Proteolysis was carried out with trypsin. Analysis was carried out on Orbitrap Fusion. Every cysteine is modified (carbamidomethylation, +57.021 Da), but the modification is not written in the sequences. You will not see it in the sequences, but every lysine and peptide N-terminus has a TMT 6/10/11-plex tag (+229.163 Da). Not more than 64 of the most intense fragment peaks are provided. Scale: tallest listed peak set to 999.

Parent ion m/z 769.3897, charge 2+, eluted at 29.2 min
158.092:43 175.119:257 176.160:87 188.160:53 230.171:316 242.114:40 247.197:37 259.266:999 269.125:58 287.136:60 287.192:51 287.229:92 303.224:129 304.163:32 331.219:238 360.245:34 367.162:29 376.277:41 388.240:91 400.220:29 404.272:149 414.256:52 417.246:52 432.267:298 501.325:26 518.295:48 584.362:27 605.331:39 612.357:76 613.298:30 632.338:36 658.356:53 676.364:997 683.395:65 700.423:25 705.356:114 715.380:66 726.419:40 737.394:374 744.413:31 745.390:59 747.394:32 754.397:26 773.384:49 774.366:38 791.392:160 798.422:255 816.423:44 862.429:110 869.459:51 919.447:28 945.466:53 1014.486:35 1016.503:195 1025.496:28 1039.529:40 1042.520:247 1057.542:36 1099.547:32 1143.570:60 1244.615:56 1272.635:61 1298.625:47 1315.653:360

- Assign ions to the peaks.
  175.119 = y1, 304.163 = y2, 417.246 = y3, 518.295 = y4, 605.331 = y5, 791.392 = y7, 331.219 = b1, 432.267 = b2, 747.394 = b5, 862.429 = b6, 158.092 = y1-NH3, 287.136 = y2-NH3, 400.220 = y3-NH3, 773.384 = y7-H2O, 774.366 = y7-NH3, 945.466 = y9-CH4SO, 1042.520 = y10-CH4SO, 1143.570 = y11-CH4SO, 414.256 = b2-H2O, 612.357 = b4-CH4SO, 683.395 = b5-CH4SO, 798.422 = b6-CH4SO, 869.459 = b7-CH4SO, 1057.542 = b9-CH4SO, 303.224 = a1, 404.272 = a2, 501.325 = a3, 737.394 = p-CH4SO^2+, 230.171 = tag ion

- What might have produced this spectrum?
  TTPM[Oxidation]AN[Deamidated]ASTIER
Est. probability: 98%

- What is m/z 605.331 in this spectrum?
  The ion at m/z 605.331 is y5, corresponding to the last 5 residues (STIER), charge 1+.

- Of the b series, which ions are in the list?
  b1, b2, b5 and b6.

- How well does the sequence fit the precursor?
  By calculation the m/z is 769.3901, which means an error of -0.5 ppm.